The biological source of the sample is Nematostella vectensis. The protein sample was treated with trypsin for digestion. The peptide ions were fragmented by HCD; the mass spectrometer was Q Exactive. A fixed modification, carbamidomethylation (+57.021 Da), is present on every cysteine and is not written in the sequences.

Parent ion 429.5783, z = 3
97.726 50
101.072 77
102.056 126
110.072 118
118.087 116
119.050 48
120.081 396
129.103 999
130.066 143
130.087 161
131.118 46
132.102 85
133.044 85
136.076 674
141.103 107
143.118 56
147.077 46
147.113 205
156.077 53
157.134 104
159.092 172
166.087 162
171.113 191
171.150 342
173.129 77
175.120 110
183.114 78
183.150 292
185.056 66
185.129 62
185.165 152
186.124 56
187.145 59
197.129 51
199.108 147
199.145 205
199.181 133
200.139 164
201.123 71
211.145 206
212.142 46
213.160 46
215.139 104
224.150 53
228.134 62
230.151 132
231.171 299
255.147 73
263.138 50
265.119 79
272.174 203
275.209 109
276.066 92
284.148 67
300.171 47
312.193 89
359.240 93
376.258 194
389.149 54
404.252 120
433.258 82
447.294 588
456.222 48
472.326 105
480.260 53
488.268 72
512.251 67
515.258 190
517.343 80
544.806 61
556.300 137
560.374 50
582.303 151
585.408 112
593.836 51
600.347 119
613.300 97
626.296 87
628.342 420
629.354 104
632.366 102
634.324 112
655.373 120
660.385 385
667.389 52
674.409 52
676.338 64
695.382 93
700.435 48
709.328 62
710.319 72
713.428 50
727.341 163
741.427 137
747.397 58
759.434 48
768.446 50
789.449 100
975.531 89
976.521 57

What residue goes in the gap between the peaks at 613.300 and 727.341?
They sit 114.041 apart, and that matches asparagine (N) (residue mass 114.043).

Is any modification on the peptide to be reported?
Modifications to report: none.

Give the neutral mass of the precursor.
Result 1285.713 Da; calc: (m/z − 1.00728) × 3.

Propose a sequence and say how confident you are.
TPLWDNIATKK
ID confidence: confident, 99%

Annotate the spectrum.
129.103,y_1-H2O+
130.087,y_1-NH3+
147.113,y_1+
159.092,W immonium
171.113,a_2+
199.108,b_2+
224.150,y_4++
275.209,y_2+
312.193,b_3+
376.258,y_3+
447.294,y_4+
480.260,b_4-H2O+
488.268,y_8++
512.251,int(PLWD)
544.806,y_9++
560.374,y_5+
613.300,b_5+
626.296,int(PLWDN)
709.328,b_6-H2O+
710.319,b_6-NH3+
727.341,b_6+
789.449,y_7+
975.531,y_8+